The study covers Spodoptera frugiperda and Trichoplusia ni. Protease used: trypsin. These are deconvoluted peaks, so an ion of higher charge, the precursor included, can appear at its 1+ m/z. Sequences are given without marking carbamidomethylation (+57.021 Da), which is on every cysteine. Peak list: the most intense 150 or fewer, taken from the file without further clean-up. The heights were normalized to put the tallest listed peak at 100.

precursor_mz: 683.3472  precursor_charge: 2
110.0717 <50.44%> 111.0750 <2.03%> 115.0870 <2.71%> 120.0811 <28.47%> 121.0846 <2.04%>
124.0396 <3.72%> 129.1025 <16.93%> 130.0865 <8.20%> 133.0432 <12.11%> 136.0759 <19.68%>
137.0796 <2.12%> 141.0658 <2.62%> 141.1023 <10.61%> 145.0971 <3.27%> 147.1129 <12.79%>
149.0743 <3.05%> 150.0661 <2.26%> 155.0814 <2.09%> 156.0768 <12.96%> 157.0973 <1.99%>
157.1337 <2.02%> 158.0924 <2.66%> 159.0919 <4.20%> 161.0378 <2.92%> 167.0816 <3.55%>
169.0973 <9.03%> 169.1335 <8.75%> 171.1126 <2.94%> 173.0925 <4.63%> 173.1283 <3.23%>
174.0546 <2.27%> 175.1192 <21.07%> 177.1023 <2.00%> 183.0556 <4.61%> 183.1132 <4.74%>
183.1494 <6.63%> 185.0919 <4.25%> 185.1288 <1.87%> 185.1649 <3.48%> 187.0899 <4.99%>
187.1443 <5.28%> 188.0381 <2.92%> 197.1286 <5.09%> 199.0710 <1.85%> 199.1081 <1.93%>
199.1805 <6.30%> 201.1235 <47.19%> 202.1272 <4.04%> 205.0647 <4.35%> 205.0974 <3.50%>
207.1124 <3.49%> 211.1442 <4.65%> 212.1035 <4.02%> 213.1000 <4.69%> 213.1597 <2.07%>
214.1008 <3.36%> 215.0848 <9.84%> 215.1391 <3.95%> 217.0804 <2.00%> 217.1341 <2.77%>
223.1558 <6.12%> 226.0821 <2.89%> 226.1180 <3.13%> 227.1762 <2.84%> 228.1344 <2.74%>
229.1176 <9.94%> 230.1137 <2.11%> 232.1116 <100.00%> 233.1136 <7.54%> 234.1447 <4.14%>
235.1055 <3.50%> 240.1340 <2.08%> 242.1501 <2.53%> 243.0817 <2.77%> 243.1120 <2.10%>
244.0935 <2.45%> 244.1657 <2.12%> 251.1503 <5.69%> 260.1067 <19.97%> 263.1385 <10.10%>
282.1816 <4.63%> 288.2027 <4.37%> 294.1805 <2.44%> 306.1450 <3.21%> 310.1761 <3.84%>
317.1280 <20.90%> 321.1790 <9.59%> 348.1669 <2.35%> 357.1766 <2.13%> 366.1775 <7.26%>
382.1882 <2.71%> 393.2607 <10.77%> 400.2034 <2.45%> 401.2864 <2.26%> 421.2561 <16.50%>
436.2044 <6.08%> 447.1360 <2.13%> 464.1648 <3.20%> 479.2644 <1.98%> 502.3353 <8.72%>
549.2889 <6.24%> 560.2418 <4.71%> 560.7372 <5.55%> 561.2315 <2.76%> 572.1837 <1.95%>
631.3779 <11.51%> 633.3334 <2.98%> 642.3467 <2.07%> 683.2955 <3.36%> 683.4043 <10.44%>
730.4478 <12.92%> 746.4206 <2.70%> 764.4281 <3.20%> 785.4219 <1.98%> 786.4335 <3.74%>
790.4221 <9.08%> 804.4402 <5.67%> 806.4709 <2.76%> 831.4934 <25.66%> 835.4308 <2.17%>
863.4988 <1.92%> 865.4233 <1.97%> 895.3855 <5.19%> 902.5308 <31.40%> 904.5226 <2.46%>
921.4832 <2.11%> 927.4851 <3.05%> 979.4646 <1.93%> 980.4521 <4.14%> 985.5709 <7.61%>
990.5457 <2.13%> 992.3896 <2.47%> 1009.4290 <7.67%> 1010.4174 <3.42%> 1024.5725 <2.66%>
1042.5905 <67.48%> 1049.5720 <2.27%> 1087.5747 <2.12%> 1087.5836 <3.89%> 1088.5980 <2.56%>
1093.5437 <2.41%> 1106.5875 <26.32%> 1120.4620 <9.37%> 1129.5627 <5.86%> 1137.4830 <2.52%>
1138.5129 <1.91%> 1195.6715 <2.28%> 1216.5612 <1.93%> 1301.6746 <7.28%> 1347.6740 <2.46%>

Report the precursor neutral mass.
1364.680 Da, where the mass equals 2 times (m/z − 1.00728).

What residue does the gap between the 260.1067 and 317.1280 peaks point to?
The step is 57.0213; glycine (G) has residue mass 57.0215 and matches it.

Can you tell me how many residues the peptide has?
A total of 12 residues.

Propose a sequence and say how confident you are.
CVGM(ox)ATVETLLR
Confidence: firm

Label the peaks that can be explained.
a1 (133.0432) | y1-NH3 (158.0924) | y1 (175.1192) | a2 (232.1116) | a2 13C (233.1136) | b2 (260.1067) | y2 (288.2027) | b3 (317.1280) | y3 (401.2864) | b4 (464.1648) | y4 (502.3353) | y5 (631.3779) | y6 (730.4478) | y7 (831.4934) | y8 (902.5308) | y9-CH4SO (985.5709) | y10-CH4SO (1042.5905) | y9 (1049.5720) | y10 (1106.5875)